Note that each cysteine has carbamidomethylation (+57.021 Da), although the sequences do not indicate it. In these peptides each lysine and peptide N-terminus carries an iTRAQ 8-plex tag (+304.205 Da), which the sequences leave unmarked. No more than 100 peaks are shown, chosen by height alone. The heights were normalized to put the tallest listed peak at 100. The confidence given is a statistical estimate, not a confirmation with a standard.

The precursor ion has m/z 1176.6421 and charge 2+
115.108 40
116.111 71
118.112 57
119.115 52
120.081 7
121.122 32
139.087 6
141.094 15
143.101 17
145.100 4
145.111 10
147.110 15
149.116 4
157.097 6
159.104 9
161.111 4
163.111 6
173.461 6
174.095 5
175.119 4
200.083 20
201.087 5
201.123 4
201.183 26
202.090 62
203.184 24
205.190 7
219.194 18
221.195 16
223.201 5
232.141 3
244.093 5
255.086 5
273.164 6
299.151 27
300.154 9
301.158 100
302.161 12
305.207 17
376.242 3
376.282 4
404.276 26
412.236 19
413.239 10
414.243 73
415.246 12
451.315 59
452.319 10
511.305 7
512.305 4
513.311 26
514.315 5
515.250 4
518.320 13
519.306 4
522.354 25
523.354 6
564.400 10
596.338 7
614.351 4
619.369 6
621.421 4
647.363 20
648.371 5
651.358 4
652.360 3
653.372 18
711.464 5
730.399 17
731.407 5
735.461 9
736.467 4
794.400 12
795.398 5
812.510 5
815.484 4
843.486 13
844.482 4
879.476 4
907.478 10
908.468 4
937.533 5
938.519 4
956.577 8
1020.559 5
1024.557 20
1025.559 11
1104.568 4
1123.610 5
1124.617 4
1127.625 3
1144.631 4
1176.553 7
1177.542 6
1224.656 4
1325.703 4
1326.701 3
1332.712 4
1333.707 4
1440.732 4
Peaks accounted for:
451.315,y1+
564.400,y2+
711.464,y3+
812.510,y4+
1332.712,y10+
404.276,b1+
518.320,b2+
647.363,b3+
794.400,b4+
907.478,b5+
1020.559,b6+
1144.631,y7-NH3+
730.399,b4-CH4SO+
1127.625,b9-CH4SO+
376.282,a1+
619.369,a3+
305.207,cleaved tag
115.108,reporter ion
116.111,reporter ion
118.112,reporter ion
119.115,reporter ion
121.122,reporter ion
452.319,y1+ M+1
648.371,b3+ M+1
731.407,b4-CH4SO+ M+1
795.398,b4+ M+1
1333.707,y10+ M+1
Putative IDs:
#1 VNEM[Oxidation]IIGGGMAFTFLK (near certain)
Modifications: oxidation on M4; Monoisotopic mass: 2351.2843 Da; Precursor error: -6.2 ppm; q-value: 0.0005

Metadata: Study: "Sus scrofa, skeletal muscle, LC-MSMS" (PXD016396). The biological material was derived from Sus scrofa domesticus. Conditions of this sample: run type: fraction series; strain: Duroc x Landrace x Large White crossbred; material: longissimus dorsi skeletal muscle; multiplexed diets: control (1.31% lysine), lysine deficiency (0.83% lysine), lysine rescue, pooled reference; fraction: 10. Digested with trypsin. The fragmentation method was HCD, and the measurements were made on Orbitrap Fusion.